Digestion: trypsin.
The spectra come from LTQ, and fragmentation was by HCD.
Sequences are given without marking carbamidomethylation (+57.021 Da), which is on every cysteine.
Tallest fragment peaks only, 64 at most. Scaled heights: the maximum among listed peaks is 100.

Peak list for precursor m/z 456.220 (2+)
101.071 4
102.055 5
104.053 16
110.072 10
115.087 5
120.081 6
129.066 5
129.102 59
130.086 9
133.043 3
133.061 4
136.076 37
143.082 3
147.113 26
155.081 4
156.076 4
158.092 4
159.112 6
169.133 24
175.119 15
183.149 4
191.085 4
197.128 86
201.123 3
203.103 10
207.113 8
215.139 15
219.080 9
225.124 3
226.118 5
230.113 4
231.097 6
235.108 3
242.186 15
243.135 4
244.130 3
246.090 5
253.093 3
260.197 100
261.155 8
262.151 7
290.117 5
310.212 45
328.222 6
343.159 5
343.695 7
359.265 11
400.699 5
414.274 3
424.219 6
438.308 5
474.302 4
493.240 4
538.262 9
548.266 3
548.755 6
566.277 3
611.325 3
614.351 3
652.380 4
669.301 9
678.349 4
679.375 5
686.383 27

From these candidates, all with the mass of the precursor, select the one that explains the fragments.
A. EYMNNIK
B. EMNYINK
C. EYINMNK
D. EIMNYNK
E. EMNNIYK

Choice D (EIMNYNK).

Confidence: 99%
Marked peaks:
102.06  a1+
104.05  imm M
129.10  y1-H2O+
130.09  y1-NH3+
136.08  imm Y
147.11  y1+
215.14  a2+
225.12  b2-H2O+
243.14  b2+
244.13  y2-NH3+
261.16  y2+
424.22  y3+
538.26  y4+
669.30  y5+